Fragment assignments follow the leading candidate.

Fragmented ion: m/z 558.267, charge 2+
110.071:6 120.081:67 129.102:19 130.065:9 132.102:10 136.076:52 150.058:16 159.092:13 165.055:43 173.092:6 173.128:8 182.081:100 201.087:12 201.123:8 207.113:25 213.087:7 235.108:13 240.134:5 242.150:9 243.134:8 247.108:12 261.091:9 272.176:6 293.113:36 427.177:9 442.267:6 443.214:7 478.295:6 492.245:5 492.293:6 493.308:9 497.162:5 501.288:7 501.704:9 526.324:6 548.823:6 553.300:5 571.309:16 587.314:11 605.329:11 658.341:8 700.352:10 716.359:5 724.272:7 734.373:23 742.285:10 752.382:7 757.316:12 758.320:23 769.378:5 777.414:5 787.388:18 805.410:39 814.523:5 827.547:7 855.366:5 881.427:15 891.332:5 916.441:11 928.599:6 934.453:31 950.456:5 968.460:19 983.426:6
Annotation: 182.081 y1+ +Y, 752.382 y6+, 881.427 y7+ +E, 968.460 y8+ +S, 235.108 b2+ +FS, 492.245 b4+ +EK, 605.329 b5+ +L, 734.373 b6+ +E, 805.410 b7+ +A, 934.453 b8+ +E, 293.113 y2-H2O+, 587.314 b5-H2O+, 716.359 b6-H2O+, 916.441 b8-H2O+, 207.113 a2+, 777.414 a7+, 173.092 int(EA-CO), 201.087 int(EA), 243.134 int(LE), 442.267 int(KLEA), 443.214 int(LEAE), 120.081 immonium F, 136.076 immonium Y
Proposed peptide: FSEKLEAEY - 0.99
PTMs: none | Monoisotopic mass: 1114.5183 Da | Matched intensity: 57% | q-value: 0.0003 | Protein: SEC23-interacting protein (SEC23IP, Q9Y6Y8) | Position in protein: 362-370 | Neutral mass: 1114.519 Da | Order not fixed by the main ion series: none

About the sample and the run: In terms of species, the sample is from Homo sapiens. Sample details: extract: HLA-I bound peptides (immunoprecipitation). The experiment did not involve protease digestion of the sample. Recorded with HCD fragmentation (instrument: Orbitrap Fusion Lumos).